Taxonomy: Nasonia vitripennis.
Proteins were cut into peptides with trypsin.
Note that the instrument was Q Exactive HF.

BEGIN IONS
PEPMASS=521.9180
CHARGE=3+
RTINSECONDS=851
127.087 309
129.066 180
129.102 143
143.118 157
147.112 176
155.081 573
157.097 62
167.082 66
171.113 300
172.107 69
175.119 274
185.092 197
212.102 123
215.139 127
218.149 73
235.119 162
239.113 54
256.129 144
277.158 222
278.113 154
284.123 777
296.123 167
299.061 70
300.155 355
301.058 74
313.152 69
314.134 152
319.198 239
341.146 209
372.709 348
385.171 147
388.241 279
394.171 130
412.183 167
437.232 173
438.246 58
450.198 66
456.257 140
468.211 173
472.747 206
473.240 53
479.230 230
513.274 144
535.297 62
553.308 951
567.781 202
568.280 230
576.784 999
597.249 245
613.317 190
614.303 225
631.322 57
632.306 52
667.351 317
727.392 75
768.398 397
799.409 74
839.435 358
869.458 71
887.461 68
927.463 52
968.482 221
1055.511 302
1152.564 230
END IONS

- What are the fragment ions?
  int(GP-CO) at 127.087 | b2 at 129.066 | y1-H2O at 129.102 | y1 at 147.112 | int(GP) at 155.081 | int(PS-CO) at 157.097 | int(PS-H2O) at 167.082 | int(PS) at 185.092 | int(NP) at 212.102 | y2 at 218.149 | int(PH) at 235.119 | int(HT) at 239.113 | y5++ at 277.158 | int(PGE) at 284.123 | int(EPS-H2O) at 296.123 | int(TNP) at 313.152 | int(EPS) at 314.134 | y3 at 319.198 | int(GPGE) at 341.146 | int(PSEA) at 385.171 | b5-H2O at 394.171 | b5 at 412.183 | y4-H2O at 438.246 | y4 at 456.257 | int(PGEPS) at 468.211 | y14+++ at 479.230 | y5-H2O at 535.297 | y5 at 553.308 | y11-H2O++ at 567.781 | y11-H2O++ isotope at 568.280 | y11++ at 576.784 | int(PGEPSE) at 597.249 | y12-H2O++ at 632.306 | y6 at 667.351 | y7 at 768.398 | y8 at 839.435 | y9 at 968.482 | y10 at 1055.511 | y11 at 1152.564

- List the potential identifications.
  AGPGEPSEATNPHTAK
Match probability: 99%
Other contenders: none in contention